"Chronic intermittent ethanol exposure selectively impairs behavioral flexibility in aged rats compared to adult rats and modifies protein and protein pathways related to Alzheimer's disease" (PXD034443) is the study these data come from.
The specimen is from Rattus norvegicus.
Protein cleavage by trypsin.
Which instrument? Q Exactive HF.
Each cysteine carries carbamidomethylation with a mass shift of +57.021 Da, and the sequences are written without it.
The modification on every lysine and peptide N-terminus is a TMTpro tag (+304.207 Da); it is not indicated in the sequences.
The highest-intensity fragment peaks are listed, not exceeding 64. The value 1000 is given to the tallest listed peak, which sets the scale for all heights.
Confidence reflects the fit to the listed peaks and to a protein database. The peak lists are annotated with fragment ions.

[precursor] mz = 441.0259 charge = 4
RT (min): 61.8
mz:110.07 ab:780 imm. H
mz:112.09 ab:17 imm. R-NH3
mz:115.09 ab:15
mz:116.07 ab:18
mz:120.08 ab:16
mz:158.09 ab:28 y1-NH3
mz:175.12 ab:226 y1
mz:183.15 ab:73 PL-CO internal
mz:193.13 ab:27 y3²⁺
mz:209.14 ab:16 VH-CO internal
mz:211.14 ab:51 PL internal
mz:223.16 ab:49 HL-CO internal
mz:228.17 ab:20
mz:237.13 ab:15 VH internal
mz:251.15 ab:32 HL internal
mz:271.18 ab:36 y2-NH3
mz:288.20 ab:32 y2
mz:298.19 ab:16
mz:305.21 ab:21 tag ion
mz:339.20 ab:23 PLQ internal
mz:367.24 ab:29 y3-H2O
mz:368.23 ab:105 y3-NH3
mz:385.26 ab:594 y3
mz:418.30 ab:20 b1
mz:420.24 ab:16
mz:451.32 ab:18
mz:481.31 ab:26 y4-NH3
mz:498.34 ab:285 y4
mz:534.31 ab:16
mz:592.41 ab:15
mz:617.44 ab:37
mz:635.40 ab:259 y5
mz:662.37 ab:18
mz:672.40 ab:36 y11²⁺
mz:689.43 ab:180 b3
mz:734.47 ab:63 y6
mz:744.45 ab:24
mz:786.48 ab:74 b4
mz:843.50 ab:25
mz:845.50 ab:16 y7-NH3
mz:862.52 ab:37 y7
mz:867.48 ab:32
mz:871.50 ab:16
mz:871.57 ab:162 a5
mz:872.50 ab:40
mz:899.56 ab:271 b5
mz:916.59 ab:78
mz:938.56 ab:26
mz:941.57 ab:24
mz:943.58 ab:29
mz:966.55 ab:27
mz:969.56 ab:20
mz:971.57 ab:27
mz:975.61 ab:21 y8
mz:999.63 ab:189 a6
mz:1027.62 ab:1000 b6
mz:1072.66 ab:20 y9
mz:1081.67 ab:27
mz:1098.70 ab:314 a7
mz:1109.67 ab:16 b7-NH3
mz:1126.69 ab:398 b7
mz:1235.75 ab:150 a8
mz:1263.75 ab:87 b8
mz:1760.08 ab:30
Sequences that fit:
- LRDPLQVHLPLR (0.99)
Elemental formula: C74[13C]7H138N22[15N]2O19
Precursor mass error: -0.0 ppm
Share of listed intensity explained: 90%
Cleavages seen: 10 of 11
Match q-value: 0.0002
Protein: Calcium uniporter protein (Mcu, A6K3V1)
Protein's organism: Rattus norvegicus
Measured neutral mass: 1760.074 Da
Stretches of unproven order: R2-D3